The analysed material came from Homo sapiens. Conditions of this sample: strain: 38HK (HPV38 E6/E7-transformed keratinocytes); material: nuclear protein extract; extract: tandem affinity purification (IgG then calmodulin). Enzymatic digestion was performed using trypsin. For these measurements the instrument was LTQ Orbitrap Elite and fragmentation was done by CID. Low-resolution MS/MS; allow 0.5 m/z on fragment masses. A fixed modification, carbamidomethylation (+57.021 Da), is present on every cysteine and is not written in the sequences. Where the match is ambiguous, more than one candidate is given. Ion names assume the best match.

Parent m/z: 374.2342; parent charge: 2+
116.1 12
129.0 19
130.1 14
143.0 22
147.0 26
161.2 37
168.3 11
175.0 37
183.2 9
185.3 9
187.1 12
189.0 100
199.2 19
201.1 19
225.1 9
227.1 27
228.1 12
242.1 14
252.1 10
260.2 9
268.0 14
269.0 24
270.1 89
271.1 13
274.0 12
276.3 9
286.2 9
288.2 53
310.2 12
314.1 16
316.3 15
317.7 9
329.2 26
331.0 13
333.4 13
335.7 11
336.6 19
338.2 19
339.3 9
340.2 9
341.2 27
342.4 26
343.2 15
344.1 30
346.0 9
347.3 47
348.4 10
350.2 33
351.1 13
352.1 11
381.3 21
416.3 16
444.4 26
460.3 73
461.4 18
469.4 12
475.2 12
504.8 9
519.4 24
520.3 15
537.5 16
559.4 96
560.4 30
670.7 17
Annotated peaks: 189.0 b_2, 559.4 y_5, 270.1 b_3-H2O, 460.3 y_4, 288.2 b_3, 347.3 y_3, 161.2 a_2, 560.4 y_5 isotope, 329.2 y_3-H2O, 461.4 y_4 isotope, 260.2 y_2 or a_3
Shortlist:
1) STVISLK (very high, 99%)
Molecular formula: C33H62N8O11 | Theoretical neutral mass: 746.4538 Da | Mass error: +0.1 ppm | Bond coverage: 3 of 6 | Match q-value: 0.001